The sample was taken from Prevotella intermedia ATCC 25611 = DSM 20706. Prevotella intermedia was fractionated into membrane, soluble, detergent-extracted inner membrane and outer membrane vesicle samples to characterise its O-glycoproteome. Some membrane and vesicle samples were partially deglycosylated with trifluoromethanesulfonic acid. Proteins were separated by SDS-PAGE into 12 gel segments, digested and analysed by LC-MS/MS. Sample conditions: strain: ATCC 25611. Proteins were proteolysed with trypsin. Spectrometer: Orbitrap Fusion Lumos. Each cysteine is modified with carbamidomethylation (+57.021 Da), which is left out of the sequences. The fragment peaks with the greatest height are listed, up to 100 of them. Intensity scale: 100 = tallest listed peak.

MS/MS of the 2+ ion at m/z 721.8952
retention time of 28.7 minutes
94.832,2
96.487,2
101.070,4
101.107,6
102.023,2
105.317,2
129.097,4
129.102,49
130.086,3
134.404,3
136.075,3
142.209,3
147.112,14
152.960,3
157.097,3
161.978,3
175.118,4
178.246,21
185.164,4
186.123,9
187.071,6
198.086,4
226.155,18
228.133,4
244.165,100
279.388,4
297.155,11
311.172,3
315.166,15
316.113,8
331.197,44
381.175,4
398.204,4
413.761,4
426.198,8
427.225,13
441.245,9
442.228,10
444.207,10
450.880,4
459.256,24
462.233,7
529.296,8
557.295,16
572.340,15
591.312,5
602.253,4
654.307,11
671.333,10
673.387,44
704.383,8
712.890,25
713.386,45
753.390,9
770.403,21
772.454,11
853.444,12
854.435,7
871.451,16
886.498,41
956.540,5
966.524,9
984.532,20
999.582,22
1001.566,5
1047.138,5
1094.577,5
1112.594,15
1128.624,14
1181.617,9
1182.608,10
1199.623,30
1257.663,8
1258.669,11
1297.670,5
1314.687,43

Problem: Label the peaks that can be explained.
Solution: y1 +K at 147.112, y2 +P at 244.165, y3 +S at 331.197, y4 +Q at 459.256, y5 +I at 572.340, y6 +T at 673.387, y7 +V at 772.454, y8 +N at 886.498, y9 +L at 999.582, y10 +E at 1128.624, y11 +E at 1257.663, y12 +G at 1314.687, b2 +KG at 186.123, b3 +E at 315.166, b4 +E at 444.207, b5 +L at 557.295, b6 +N at 671.333, b7 +V at 770.403, b8 +T at 871.451, b9 +I at 984.532, b10 +Q at 1112.594, b11 +S at 1199.623, y1-H2O at 129.102, y1-NH3 at 130.086, y2-H2O at 226.155, y4-H2O at 441.245, y4-NH3 at 442.228, y12-NH3 at 1297.670, b3-H2O at 297.155, b4-H2O at 426.198, b6-NH3 at 654.307, b8-H2O at 853.444, b8-H2O^2 at 427.225, b9-H2O at 966.524, b10-H2O at 1094.577, b11-H2O at 1181.617, b11-NH3 at 1182.608, b11-H2O^2 at 591.312, a1 at 101.107, a5 at 529.296, a9 at 956.540, precursor-H2O^2 at 712.890, precursor-NH3^2 at 713.386, GE internal at 187.071, LN internal at 228.133, GEE internal at 316.113, Imm-Q at 101.070, y11 M+1 at 1258.669

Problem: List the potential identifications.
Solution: KGEELNVTIQSPK
Posterior probability: 0.99
Lower-ranked matches: none found

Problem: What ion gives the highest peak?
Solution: Ion: y2. m/z: 244.165. Corresponds to the last 2 residues (PK), charge 1+.